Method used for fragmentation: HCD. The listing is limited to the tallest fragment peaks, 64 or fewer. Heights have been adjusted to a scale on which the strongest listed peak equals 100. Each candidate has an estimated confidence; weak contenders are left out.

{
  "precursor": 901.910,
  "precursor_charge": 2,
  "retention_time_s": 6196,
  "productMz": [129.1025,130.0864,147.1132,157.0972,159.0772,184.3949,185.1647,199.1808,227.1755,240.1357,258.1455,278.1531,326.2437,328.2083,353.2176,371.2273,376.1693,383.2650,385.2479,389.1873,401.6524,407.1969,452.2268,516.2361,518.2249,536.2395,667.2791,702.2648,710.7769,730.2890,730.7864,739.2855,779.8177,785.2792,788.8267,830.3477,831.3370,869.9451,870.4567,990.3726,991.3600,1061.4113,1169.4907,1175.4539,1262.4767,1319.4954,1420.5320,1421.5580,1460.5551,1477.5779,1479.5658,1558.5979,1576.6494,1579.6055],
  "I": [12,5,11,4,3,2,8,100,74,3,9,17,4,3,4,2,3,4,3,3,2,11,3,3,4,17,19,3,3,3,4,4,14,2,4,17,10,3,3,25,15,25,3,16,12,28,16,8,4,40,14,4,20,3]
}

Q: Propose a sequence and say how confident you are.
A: LIVGTGSNAC(+57.02)YMEEMK (secure)

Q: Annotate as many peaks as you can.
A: 199.1808 -> a2+ | 227.1755 -> b2+ | 1477.5779 -> y13+ | 1319.4954 -> y11+ | 1061.4113 -> y8+ | 990.3726 -> y7+ | 1576.6494 -> y14+ | 667.2791 -> y5+ | 830.3477 -> y6+ | 536.2395 -> y4+ | 278.1531 -> y2+ | 1175.4539 -> y9+ | 779.8177 -> y14-H2O++ | 1262.4767 -> y10+ | 129.1025 -> y1-H2O+ | 147.1132 -> y1+ | 407.1969 -> y3+ | 258.1455 -> VGT internal | 130.0864 -> y1-NH3+ | 1460.5551 -> y13-NH3+ | 788.8267 -> y14++ | 739.2855 -> y13++ | 518.2249 -> y4-H2O+ | 157.0972 -> VG internal | 326.2437 -> b3+ | 730.7864 -> y13-H2O++ isotope | 383.2650 -> b4+ | 389.1873 -> y3-H2O+ | 240.1357 -> VGT-H2O internal | 730.2890 -> y13-H2O++ | 702.2648 -> y12-NH3++ | 710.7769 -> y12++ | 159.0772 -> GT internal | 371.2273 -> IVGT internal

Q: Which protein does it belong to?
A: Hexokinase-1 (HK1, P19367), residues 676 to 691.